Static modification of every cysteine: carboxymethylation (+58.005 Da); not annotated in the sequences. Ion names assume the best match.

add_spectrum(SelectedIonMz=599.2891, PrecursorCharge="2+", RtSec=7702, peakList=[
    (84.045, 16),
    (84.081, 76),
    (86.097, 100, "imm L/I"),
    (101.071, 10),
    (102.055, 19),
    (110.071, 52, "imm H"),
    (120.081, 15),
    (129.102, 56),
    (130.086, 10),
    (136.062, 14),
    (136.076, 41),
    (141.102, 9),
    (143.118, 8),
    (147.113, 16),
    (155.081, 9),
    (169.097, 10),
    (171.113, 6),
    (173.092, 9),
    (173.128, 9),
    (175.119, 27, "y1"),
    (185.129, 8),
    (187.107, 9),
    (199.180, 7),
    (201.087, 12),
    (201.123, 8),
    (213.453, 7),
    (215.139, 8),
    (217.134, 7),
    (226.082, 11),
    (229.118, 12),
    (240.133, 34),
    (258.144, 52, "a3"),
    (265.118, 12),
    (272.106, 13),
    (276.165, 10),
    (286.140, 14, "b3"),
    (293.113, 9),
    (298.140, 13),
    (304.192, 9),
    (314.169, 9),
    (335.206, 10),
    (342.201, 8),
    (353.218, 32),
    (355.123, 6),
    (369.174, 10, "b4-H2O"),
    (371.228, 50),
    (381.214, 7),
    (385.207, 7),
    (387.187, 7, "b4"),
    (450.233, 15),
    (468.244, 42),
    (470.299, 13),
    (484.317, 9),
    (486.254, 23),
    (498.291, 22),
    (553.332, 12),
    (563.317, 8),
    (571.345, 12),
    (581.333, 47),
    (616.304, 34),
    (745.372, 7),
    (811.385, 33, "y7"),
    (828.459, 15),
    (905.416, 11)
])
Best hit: DGLTPLHCGAR
Confidence in the match: 85%
Modifications: only the fixed ones; Molecular formula: C49H80N16O17S; Monoisotopic mass: 1196.5608 Da; Error: +2.4 ppm; Backbone bonds with an ion: 3 of 10; Order not shown by the fragments: D1-L3, P5-A10

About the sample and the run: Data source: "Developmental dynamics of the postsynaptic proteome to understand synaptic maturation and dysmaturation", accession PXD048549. Species in the dataset: Callithrix jacchus and Mus musculus. Sample conditions: health: normal; time: adult; extract: postsynaptic density fraction. Digestion enzyme: trypsin. Fragmentation by HCD; spectra measured on Q Exactive HF-X.